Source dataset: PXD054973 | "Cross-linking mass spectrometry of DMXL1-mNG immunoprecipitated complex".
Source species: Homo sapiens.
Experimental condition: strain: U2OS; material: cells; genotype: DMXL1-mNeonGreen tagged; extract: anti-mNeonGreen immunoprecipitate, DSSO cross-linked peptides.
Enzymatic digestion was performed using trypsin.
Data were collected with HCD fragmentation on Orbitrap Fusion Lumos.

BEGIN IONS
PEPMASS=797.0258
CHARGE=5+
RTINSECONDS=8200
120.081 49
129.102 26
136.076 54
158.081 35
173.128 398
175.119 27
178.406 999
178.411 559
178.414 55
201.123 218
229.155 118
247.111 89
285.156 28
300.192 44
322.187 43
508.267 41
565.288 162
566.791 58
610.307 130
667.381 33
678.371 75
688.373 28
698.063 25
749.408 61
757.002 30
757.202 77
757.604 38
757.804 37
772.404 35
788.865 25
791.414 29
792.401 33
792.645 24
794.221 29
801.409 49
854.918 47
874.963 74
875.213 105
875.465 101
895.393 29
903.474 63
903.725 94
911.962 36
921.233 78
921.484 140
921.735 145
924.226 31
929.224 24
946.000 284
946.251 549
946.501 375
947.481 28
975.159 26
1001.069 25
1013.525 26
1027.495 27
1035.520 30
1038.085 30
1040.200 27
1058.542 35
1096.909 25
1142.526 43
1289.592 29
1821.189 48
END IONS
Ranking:
1) TVVANPLLHLSNLTHDILHAIINFDSPPHPDIQSNK (prob. 90%)
Error: +0.4 ppm | Backbone bonds with an ion: 9 of 35 | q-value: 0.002
Matched peaks: 120.081 = imm. F; 129.102 = y(1)-H2O+; 173.128 = a(2)+; 201.123 = b(2)+; 285.156 = internal VAN; 300.192 = b(3)+; 322.187 = internal LHA; 566.791 = y(10)++; 610.307 = y(11)++; 757.002 = y(34)^5; 757.202 = y(34)^5 isotope; 801.409 = y(7)+; 854.918 = y(15)++; 975.159 = y(26)+++; 1035.520 = y(9)+; 1058.542 = y(28)+++